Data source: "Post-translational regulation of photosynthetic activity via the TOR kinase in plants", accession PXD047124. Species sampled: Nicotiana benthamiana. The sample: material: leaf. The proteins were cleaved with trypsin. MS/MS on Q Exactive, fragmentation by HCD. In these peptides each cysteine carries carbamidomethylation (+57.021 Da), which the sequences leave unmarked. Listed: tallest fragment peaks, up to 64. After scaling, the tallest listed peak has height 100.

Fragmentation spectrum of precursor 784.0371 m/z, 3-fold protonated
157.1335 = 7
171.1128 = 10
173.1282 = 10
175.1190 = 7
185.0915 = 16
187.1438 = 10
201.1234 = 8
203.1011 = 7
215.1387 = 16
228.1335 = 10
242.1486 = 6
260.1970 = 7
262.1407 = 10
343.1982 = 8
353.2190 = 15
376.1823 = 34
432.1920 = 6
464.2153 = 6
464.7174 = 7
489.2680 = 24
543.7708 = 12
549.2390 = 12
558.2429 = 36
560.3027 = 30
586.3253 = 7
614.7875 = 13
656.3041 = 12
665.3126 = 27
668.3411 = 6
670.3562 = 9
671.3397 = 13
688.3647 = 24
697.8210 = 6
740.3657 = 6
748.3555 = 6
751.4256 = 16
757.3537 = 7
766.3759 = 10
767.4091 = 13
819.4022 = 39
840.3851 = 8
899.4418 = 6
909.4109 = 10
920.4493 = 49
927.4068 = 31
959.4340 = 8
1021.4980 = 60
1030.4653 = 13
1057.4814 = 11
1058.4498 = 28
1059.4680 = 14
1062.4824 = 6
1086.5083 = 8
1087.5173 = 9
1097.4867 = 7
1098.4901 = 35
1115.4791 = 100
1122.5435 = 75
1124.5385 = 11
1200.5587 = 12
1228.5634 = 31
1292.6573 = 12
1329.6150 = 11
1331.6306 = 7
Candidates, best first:
* LGRPEDDGSMGITTTMQAINDK, probability 99%
Mods: none
Mass error: -2.0 ppm
Matched intensity: 75%
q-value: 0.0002
Peak labels: {"y2+ +DK": 262.1407, "y3+ +N": 376.1823, "y4+ +I": 489.2680, "y5+ +A": 560.3027, "y6+ +Q": 688.3647, "y7+ +M": 819.4022, "y8+ +T": 920.4493, "y9+ +T": 1021.4980, "y10+ +T": 1122.5435, "y12+ +GI": 1292.6573, "b2+ +LG": 171.1128, "b6+": 668.3411, "b8+ +DG": 840.3851, "b9+ +S": 927.4068, "b9++": 464.2153, "b10+ +M": 1058.4498, "b11+ +G": 1115.4791, "b11++": 558.2429, "b12+ +I": 1228.5634, "b12++": 614.7875, "b13+ +T": 1329.6150, "b13++": 665.3126, "y6-H2O+": 670.3562, "y6-NH3+": 671.3397, "b9-H2O+": 909.4109, "b11-H2O+": 1097.4867, "b11-H2O++": 549.2390, "b13-H2O++": 656.3041, "b15-H2O++": 757.3537, "a10+": 1030.4653, "int. TT-H2O": 185.0915, "int. IT-CO": 187.1438, "int. TT": 203.1011, "int. IT": 215.1387, "int. IN": 228.1335, "int. TMQA": 432.1920, "b9++ M+1": 464.7174}